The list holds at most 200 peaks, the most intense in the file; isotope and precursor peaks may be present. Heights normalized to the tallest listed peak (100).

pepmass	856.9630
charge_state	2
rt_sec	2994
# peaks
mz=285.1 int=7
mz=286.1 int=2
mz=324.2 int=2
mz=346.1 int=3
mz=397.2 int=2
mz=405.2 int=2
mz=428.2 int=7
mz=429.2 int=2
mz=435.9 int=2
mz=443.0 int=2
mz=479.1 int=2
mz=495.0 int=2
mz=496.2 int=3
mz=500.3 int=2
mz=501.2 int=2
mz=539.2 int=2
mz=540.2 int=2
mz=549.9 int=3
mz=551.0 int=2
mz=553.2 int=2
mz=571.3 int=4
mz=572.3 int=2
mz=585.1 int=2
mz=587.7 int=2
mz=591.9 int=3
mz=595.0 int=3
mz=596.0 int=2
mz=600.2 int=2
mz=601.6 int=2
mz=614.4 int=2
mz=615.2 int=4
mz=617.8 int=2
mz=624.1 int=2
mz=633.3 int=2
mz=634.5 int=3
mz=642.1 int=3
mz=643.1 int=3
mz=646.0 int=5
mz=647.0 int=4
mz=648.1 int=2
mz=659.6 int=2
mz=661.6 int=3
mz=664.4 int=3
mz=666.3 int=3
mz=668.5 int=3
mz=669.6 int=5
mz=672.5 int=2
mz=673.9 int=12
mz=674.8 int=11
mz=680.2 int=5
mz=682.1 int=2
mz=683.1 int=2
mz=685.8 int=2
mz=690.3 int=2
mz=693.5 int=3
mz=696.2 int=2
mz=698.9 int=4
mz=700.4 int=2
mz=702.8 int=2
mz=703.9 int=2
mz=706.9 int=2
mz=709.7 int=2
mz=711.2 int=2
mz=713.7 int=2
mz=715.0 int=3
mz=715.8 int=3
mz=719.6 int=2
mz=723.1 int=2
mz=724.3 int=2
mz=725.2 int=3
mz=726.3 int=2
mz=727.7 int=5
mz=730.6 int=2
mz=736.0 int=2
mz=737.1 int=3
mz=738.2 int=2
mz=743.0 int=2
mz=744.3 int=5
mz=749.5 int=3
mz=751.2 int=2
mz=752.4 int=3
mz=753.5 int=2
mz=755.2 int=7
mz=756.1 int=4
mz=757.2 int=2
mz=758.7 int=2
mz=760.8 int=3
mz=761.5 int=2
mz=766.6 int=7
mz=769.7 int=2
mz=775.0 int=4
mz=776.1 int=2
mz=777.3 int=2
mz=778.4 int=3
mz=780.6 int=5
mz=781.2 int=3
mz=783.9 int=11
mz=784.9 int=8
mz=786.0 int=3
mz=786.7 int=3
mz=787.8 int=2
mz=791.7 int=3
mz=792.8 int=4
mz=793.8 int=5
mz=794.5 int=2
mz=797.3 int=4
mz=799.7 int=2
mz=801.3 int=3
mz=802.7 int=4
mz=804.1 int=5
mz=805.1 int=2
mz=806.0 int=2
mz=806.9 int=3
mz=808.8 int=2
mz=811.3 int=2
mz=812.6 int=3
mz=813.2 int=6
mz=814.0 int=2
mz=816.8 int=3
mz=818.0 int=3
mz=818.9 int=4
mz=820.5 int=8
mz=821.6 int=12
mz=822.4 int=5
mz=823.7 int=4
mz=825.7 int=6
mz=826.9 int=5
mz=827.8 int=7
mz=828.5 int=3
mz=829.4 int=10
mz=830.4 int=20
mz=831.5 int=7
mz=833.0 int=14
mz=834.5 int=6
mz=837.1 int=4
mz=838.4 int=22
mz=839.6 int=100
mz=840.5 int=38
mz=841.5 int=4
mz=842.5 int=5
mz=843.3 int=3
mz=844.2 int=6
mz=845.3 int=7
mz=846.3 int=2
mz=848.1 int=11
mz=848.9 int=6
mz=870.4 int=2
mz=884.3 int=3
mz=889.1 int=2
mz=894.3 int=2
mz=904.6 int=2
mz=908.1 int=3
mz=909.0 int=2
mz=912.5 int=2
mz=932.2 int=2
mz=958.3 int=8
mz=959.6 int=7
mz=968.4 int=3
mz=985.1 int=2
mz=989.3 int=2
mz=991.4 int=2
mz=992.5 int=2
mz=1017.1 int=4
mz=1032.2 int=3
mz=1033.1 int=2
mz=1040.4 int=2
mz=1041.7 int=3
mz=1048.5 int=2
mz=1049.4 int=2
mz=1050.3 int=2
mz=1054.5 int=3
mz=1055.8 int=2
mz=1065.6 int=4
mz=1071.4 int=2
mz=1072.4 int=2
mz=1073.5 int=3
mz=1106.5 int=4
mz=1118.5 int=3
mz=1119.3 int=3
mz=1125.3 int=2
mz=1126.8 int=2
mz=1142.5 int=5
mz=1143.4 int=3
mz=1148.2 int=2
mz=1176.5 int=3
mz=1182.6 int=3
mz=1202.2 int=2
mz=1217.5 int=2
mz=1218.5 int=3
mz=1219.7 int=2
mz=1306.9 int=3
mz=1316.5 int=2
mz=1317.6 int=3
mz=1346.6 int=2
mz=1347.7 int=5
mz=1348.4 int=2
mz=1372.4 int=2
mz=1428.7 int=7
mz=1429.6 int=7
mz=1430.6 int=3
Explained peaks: b2 at 285.1, y4 at 496.2, b7 at 642.1, y6 at 666.3, b8 at 755.2, b15²⁺ or y15²⁺ at 783.9, y7 at 829.4, p-H2O²⁺ at 848.1, b9 at 884.3, y8 at 958.3, y9-NH3 at 1054.5, b11 at 1118.5, y10 at 1142.5, y10 M+1 at 1143.4, b12 at 1217.5, y14 at 1428.7, y14 M+1 at 1429.6
Likeliest peptide: FHGTGAAIEYAVVHLK
Estimated confidence: 90%
Close rivals: none found
Mods: none; Elemental formula: C80H121N21O21; Monoisotopic mass: 1711.9046 Da; Mass error: +4.0 ppm; Bond coverage: 8 of 15; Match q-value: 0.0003; Observed mass: 1711.911 Da; Order not fixed by the main ion series: F1-H2, G3-A6, V13-K16

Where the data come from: Peptides were generated by digestion with trypsin. Fragmentation was done with CID. MS2 resolution: low (0.5 m/z tolerance).